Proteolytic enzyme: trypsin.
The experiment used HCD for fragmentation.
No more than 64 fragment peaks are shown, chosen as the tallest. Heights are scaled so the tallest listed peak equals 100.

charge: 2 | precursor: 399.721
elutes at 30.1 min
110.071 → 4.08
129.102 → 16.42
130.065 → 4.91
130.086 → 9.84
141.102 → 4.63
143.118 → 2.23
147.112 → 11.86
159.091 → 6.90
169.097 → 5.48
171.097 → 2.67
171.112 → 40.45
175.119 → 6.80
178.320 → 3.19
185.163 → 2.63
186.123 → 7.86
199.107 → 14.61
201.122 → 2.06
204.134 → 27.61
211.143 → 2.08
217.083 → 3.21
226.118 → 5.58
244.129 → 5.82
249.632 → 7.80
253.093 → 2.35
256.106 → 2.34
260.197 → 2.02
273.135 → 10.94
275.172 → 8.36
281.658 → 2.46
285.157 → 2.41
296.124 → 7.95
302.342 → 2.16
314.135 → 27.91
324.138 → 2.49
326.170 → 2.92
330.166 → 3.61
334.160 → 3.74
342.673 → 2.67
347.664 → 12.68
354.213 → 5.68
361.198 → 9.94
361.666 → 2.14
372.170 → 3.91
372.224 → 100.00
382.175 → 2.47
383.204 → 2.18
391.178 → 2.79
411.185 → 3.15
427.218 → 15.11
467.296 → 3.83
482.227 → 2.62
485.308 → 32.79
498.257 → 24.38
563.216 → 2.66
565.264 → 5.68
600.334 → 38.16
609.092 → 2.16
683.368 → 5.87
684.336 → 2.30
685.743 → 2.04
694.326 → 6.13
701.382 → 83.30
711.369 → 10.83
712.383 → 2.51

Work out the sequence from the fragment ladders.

Taking the precursor at m/z 399.721 with its charge of 2+, we get a neutral mass of 797.427 Da.

y ladder from the C-terminus, baseline water + proton = 19.018:
y1 147.112: +128.094 = K
y2 204.134: +57.022 = G
y3 275.172: +71.038 = A
y4 372.224: +97.052 = P
y5 485.308: +113.084 = L/I
y6 600.334: +115.026 = D
y7 701.382: +101.048 = T
From the final y ion to the full peptide (MH+): 97.05 = P

b ladder from the N-terminus, baseline proton = 1.007:
b2 199.107: +198.100 = maybe P + T; order not shown
b3 314.135: +115.028 = D
b4 427.218: +113.083 = L/I

Peptide match PTDLPAGK; calc. mass 797.428 Da. The masses do not tell L from I, so that choice is not read from the ladders.

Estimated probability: 99%
Fragment matches: 372.224 is y4, 701.382 is y7, 171.112 is a2, 600.334 is y6, 485.308 is y5, 314.135 is b3, 204.134 is y2, 129.102 is y1-H2O, 427.218 is b4, 199.107 is b2, 147.112 is y1, 130.086 is y1-NH3, 275.172 is y3, 296.124 is b3-H2O, 186.123 is y2-H2O, 683.368 is y7-H2O, 354.213 is y4-H2O, 226.118 is internal-PAG, 169.097 is internal-PA, 141.102 is internal-PA-CO, 330.166 is internal-TDL, 217.083 is internal-TD, 326.170 is internal-DLP, 211.143 is internal-LP